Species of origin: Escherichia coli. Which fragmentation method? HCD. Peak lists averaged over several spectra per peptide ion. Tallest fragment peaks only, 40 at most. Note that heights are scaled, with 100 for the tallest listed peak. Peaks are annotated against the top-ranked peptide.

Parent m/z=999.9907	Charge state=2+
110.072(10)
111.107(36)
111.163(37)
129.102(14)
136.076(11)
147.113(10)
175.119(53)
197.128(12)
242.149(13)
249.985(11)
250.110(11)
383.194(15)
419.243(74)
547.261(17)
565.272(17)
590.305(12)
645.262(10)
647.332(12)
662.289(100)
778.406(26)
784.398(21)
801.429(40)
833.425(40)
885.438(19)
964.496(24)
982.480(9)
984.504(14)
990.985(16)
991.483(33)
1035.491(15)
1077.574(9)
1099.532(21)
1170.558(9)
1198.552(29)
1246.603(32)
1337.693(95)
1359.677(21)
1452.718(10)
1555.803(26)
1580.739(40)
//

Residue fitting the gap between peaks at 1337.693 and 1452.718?
For a gap of 115.025, the match is aspartate (D), with residue mass 115.027.

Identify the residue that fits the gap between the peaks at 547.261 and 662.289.
Gap of 115.028 observed, consistent with residue mass 115.027 for aspartate (D).

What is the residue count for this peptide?
17 residues.

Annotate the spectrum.
175.119 is y1 +R, 419.243 is y3 +IM, 801.429 is y7, 964.496 is y8 +Y, 1077.574 is y9 +L, 1337.693 is y11 +PY, 1452.718 is y12 +D, 833.425 is y14^2 +GR, 547.261 is b5, 662.289 is b6 +D, 1035.491 is b9 +PYL, 1198.552 is b10 +Y, 1580.739 is b14, 784.398 is y7-NH3, 645.262 is b6-NH3, 1170.558 is a10, 990.985 is parent-H2O^2, 991.483 is parent-NH3^2, 383.194 is int PGLD, 136.076 is imm. Y

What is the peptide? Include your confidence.
FGEGRDPYLYPGLDIMR (99%)

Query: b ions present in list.
b5, b6, b9, b10 and b14.